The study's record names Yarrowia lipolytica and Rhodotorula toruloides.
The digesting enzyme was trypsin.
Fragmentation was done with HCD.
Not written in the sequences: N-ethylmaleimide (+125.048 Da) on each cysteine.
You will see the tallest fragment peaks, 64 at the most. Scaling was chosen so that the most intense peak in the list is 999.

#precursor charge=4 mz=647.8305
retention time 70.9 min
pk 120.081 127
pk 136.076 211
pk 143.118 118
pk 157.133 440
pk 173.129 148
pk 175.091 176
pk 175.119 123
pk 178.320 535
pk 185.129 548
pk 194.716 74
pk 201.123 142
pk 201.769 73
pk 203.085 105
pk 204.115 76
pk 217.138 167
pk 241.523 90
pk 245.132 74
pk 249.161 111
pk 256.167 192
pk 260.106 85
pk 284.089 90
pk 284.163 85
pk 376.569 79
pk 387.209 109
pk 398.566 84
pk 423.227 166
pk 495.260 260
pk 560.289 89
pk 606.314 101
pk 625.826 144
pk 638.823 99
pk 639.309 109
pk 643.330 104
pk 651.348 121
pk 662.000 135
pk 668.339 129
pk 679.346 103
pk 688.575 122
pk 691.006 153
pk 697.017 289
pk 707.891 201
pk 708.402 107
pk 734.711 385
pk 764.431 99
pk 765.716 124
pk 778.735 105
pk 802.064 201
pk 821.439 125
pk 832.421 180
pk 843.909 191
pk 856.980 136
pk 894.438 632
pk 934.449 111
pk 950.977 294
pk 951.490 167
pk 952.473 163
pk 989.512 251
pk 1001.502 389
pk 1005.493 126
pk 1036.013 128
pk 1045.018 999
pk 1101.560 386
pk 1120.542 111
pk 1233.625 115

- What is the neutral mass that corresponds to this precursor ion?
  It comes to 2587.293 Da, via (m/z − 1.00728) × 4.

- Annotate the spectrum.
  y3 (423.227) | y4 (560.289) | y9 (1005.493) | y10 (1120.542) | y11 (1233.625) | y15++ (843.909) | y16++ (894.438) | y17++ (950.977) | y18++ (1001.502) | y19++ (1045.018) | y19+++ (697.017) | y20++ (1101.560) | y20+++ (734.711) | y22+++ (802.064) | b2 (185.129) | b3 (256.167) | b4 (387.209) | y19-H2O++ (1036.013) | a2 (157.133) | prec-H2O++++ (643.330) | LS-CO internal (173.129) | AM-CO internal (175.091) | LS internal (201.123) | AM internal (203.085) | ML-CO internal (217.138) | ML internal (245.132) | immonium F (120.081)

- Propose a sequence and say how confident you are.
    LAAMLSTLTTSHQLDSSSLAHFEK (confidence 99%)

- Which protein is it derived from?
  RHTO0S09e04346g1_1 (RHTO0S_09e04346g, A0A061B3C7, Rhodotorula toruloides), residues 362 to 385; number of other genes with the same peptide: 1.

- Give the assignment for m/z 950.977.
  The peak at m/z 950.977 comes from y17++, that is, the last 17 residues (LTTSHQLDSSSLAHFEK), charge 2+.